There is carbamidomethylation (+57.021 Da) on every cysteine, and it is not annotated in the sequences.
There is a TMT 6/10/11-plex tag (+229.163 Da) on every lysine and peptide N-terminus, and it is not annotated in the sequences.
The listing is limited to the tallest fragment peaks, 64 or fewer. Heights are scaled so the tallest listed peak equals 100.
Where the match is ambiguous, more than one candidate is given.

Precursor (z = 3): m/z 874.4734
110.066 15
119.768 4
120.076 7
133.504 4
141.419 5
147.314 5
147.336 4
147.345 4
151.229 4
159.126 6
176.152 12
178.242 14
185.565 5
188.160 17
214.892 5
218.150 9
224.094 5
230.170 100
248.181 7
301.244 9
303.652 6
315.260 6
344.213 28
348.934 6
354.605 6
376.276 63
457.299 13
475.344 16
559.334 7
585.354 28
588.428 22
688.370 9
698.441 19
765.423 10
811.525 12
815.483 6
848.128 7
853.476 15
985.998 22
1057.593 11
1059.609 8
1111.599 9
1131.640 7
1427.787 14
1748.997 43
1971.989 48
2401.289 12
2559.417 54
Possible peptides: {"NLQLLMDRVDEM(ox)SQDIVK": "99%"}
Elemental formula: C106[13C]8H195N27[15N]2O36S2 | Calculated mass: 2620.3970 Da | Precursor error: +0.5 ppm | Bond coverage: 10 of 17 | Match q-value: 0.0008 | Protein: Eukaryotic translation initiation factor 3 subunit H (EIF3H, O15372) | Organism: Homo sapiens | Measured neutral mass: 2620.398 Da
Fragment assignments:
y1 376.276
y2 475.344
y3 588.428
b1 344.213
b2 457.299
b3 585.354
b4 698.441
b5 811.525
b7 1057.593
b10 1427.787
whole tag 230.170

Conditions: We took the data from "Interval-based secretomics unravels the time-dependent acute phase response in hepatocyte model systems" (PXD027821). The biological source of the sample is Homo sapiens. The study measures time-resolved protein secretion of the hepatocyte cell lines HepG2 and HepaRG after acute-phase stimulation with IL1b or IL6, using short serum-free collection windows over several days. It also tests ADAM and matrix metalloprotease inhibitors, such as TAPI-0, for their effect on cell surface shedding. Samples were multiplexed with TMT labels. Experimental condition: material: secretome (cell culture supernatant). The protease used was trypsin. Tandem mass spectra were obtained on Q Exactive.